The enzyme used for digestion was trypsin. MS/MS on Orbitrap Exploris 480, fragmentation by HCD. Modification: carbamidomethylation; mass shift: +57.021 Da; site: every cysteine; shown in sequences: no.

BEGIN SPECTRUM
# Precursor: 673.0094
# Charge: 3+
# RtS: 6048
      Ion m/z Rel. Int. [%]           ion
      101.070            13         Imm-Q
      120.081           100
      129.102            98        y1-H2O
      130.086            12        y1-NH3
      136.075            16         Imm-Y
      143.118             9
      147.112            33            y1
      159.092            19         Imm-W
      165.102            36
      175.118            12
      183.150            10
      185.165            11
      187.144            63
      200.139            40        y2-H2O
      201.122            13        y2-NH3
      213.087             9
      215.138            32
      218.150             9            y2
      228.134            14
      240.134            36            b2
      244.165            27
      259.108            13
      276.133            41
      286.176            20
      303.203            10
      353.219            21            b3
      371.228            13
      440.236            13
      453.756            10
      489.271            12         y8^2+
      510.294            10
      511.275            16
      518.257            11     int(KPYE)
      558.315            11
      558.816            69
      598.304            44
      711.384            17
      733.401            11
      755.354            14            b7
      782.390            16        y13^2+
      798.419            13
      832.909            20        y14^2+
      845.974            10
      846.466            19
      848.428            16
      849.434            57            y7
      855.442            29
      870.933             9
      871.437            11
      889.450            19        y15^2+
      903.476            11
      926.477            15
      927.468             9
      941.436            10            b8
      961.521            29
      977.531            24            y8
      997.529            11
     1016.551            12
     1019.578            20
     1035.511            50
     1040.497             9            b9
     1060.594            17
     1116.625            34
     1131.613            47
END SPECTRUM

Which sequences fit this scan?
{"(-17.03)-QKLTDADWVKPYEELAK": "high"}

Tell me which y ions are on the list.
y1, y2, y7, y8, y13, y14 and y15.